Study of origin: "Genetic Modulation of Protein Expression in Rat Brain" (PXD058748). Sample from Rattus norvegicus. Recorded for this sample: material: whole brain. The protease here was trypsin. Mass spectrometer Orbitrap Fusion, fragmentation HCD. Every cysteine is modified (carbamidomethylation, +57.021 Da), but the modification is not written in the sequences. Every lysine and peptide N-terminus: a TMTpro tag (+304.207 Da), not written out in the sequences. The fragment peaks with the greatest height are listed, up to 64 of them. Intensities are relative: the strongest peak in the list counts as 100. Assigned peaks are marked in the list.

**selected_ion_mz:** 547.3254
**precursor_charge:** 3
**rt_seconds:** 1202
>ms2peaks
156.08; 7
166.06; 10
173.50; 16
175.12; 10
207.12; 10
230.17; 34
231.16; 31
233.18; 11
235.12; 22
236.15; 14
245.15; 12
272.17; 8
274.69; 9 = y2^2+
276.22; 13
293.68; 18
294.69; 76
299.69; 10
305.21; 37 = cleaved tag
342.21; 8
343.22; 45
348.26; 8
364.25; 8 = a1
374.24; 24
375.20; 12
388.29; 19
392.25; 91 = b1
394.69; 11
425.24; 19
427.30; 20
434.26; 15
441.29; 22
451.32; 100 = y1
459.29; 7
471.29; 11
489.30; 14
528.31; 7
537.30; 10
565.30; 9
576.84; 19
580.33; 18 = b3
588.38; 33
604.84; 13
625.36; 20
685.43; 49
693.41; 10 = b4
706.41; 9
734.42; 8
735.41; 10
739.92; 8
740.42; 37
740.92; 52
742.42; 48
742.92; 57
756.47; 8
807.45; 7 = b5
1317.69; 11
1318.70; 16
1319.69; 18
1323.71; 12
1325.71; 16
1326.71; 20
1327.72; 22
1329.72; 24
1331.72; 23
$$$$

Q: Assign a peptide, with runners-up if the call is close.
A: STSLNERPK (near certain)

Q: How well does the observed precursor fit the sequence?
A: The theoretical value, m/z 547.3256, yields a relative error of -0.4 ppm.

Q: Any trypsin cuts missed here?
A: The peptide contains none.